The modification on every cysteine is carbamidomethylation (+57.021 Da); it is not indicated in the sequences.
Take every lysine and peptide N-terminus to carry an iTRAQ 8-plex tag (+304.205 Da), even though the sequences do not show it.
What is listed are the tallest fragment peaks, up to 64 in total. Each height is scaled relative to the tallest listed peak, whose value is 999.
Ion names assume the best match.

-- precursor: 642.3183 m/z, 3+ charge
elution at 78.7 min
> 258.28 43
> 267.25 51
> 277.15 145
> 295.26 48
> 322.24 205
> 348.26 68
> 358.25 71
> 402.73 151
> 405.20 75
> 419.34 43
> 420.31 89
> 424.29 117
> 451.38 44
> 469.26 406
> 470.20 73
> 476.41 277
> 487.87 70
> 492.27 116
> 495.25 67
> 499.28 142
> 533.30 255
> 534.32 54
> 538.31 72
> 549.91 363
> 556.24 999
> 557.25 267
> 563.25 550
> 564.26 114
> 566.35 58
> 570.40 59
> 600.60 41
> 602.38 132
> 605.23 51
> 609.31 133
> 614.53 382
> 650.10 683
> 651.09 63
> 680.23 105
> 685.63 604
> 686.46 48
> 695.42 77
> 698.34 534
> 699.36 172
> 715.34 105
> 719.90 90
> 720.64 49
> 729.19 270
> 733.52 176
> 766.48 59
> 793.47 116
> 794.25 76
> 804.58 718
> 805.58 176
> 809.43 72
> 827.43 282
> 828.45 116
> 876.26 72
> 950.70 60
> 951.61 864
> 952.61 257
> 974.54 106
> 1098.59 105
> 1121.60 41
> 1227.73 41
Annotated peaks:
y2	322.24
y3	469.26
y4	556.24
y6	698.34
y7	827.43
y8	974.54
y8 2+	487.87
y9	1121.60
b1	420.31
b2	533.30
b4	733.52
b5	804.58
b6	951.61
b6 2+	476.41
b7	1098.59
b7 2+	549.91
b8	1227.73
b8 2+	614.53
b9 2+	650.10
b10 2+	685.63
b11 2+	729.19
y4-H2O	538.31
y5-H2O	609.31
y7-H2O	809.43
y7-H2O 2+	405.20
b3-H2O	602.38
b11-H2O 2+	719.90
b12-H2O 2+	793.47
y3 13C	470.20
b2 13C	534.32
y4 13C	557.25
y6 13C	699.36
b5 13C	805.58
y7 13C	828.45
b6 13C	952.61
Top candidate: DISLAFFEAASM(ox)M(ox)R
Match probability: 99%
Molecular formula: C77[13C]7H133N20[15N]O26S2
Error: -2.4 ppm
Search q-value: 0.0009

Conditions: The material is from Rattus rattus. Sample details: material: INS-1E insulinoma cells; strain: INS-1E. Enzyme used for proteolysis: trypsin. MS2 spectra: CID, acquired on LTQ Orbitrap Velos. Fragments were measured at unit resolution, so match them within 0.5 m/z.